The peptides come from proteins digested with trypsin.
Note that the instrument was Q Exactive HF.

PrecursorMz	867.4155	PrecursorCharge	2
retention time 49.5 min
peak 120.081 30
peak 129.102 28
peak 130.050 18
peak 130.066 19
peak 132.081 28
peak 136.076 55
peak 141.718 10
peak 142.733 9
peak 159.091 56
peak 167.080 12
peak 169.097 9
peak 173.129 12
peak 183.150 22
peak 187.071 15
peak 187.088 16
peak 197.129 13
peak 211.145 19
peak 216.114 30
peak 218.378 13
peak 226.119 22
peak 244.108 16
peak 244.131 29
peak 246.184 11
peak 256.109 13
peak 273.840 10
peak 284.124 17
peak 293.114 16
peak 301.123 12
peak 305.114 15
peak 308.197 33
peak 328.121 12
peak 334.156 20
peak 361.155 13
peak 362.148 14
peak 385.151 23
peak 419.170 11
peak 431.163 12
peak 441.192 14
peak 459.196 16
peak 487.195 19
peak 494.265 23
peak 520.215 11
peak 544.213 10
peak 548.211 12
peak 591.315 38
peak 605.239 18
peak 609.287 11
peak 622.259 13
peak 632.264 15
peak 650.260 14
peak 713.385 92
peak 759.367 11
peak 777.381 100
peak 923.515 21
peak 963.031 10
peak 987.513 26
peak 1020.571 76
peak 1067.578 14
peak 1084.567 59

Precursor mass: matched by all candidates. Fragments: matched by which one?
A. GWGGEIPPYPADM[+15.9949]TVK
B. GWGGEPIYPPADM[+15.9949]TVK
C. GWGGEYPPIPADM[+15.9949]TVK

C.

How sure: confident
Annotated peaks: 129.102 [y1-H2O] | 136.076 [imm. Y] | 159.091 [imm. W] | 216.114 [a2] | 244.108 [b2] | 246.184 [y2] | 284.124 [PAD internal] | 308.197 [PPI internal] | 431.163 [PADM[+15.9949] internal] | 459.196 [a5] | 487.195 [b5] | 494.265 [y4] | 591.315 [PPIPAD internal] | 609.287 [y5] | 622.259 [a6] | 650.260 [b6] | 713.385 [y7-CH4SO] | 759.367 [y7-H2O] | 777.381 [y7] | 923.515 [y9-CH4SO] | 987.513 [y9] | 1020.571 [y10-CH4SO] | 1084.567 [y10]